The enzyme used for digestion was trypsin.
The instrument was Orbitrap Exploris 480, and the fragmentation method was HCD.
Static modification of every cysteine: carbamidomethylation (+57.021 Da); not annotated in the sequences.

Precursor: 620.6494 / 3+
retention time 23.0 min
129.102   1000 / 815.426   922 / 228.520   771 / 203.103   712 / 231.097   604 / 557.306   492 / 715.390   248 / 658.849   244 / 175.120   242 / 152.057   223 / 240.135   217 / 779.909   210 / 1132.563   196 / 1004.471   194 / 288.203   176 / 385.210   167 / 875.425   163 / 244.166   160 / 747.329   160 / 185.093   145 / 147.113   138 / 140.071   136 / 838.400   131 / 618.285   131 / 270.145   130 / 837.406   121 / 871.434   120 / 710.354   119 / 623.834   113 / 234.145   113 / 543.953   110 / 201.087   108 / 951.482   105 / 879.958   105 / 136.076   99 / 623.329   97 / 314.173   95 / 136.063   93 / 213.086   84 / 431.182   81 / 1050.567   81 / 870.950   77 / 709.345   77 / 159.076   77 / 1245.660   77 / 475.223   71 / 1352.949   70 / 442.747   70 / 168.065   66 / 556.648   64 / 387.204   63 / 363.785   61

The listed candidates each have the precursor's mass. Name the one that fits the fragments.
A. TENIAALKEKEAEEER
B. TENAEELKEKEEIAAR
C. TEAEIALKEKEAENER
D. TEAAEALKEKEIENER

It is C, TEAEIALKEKEAENER. Series b and y, matched ions: 4 for A, 4 for B, 16 for C and 5 for D.

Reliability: confident, 99%
Ion assignments:
y14 2+ 815.43
a2 203.10
b2 231.10
b10 2+ 557.31
y12 2+ 715.39
y11 2+ 658.85
y1 175.12
y13 2+ 779.91
y9 1132.56
y8 1004.47
int AEIA 385.21
y7 875.43
y6 747.33
y5 618.29
y15-NH3 2+ 871.43
y10 2+ isotope 623.83
y14 3+ 543.95
int EA 201.09
y15 2+ 879.96
y10 2+ 623.33
int AEI 314.17
b2-H2O 213.09
b4 431.18
y15-H2O 2+ 870.95
y10 1245.66